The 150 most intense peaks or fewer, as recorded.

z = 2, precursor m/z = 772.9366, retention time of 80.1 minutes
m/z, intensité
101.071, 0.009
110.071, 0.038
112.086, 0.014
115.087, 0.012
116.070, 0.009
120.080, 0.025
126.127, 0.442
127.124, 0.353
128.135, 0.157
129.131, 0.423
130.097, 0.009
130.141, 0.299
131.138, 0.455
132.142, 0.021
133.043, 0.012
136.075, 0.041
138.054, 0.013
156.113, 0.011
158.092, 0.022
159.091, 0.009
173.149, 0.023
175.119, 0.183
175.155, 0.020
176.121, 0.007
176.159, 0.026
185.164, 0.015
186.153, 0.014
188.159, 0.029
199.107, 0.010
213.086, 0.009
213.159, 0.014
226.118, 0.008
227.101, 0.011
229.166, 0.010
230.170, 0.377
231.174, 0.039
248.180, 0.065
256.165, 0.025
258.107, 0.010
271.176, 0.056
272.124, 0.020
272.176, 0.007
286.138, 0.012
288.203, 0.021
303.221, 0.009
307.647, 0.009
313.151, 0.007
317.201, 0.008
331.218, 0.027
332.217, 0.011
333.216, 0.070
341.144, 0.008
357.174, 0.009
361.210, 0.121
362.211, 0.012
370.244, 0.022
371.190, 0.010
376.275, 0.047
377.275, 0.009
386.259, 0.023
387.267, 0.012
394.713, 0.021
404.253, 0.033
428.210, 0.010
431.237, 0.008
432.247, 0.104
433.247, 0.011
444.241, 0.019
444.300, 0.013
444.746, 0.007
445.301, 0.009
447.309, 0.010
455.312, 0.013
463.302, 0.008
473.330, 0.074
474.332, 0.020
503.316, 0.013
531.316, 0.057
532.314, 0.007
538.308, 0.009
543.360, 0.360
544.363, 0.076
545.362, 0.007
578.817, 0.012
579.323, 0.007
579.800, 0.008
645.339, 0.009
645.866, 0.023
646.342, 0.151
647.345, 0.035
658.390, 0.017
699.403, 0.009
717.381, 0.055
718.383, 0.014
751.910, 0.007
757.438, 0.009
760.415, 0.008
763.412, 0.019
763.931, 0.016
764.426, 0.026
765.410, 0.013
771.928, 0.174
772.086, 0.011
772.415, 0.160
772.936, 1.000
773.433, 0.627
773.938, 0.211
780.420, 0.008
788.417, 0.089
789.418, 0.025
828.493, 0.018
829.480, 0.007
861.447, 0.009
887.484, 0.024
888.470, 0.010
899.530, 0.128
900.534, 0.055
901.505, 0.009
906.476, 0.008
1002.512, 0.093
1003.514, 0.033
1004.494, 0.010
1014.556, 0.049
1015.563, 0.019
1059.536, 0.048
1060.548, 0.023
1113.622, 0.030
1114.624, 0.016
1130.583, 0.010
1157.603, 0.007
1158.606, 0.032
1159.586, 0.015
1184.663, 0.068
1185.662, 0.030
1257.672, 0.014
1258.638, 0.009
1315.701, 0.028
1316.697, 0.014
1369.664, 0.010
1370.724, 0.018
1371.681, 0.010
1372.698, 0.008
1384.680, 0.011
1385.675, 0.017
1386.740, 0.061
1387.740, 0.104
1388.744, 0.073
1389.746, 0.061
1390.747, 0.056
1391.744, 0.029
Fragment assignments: 112.086: R-NH3 immonium, 126.127: tag reporter, 127.124: tag reporter, 128.135: tag reporter, 129.131: tag reporter, 130.141: tag reporter, 131.138: tag reporter, 132.142: tag reporter+i, 158.092: y1-NH3, 175.119: y1, 176.121: y1+i, 185.164: VI-CO internal, 213.159: VI internal, 230.170: cleaved tag, 231.174: cleaved tag+i, 256.165: GVV internal, 258.107: DAA internal, 271.176: y2-NH3, 272.124: VDG internal, 286.138: AVD internal, 288.203: y2, 333.216: a1, 357.174: AVDA internal, 361.210: b1, 362.211: b1+i, 370.244: y3-NH3, 371.190: VDGV internal, 387.267: y3, 404.253: a2, 432.247: b2, 433.247: b2+i, 503.316: a3, 531.316: b3, 532.314: b3+i, 543.360: y5, 544.363: y5+i, 545.362: y5+2i, 646.342: b4, 647.345: b4+i, 658.390: y6, 717.381: b5, 718.383: b5+i, 763.931: prec-H2O(2+), 764.426: prec-NH3(2+), 772.936: prec(2+), 773.433: prec(2+)+i, 773.938: prec(2+)+2i, 788.417: b6, 789.418: b6+i, 828.493: y8, 887.484: b7, 899.530: y9, 900.534: y9+i, 1002.512: b8, 1003.514: b8+i, 1014.556: y10, 1015.563: y10+i, 1059.536: b9, 1060.548: b9+i, 1113.622: y11, 1114.624: y11+i, 1158.606: b10, 1184.663: y12, 1185.662: y12+i, 1257.672: b11
Suggested sequence: [TMT6plex]-MAVDAAVDGVVIR [0.99]
Mass error: -0.6 ppm
Share of listed intensity explained: 79%
Bond coverage: 12 of 12
Species: Bos taurus
Measured neutral mass: 1543.859 Da
Order not fixed by the main ion series: none

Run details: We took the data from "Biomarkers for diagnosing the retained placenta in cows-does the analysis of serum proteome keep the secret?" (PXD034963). The material is from Bos taurus. Conditions of this sample: material: serum; time: 12-24 h after calving; mixed groups: retained placenta and physiologic puerperium samples plus pooled internal standard. Protease for the digest: trypsin. Tandem mass spectra were obtained on Q Exactive.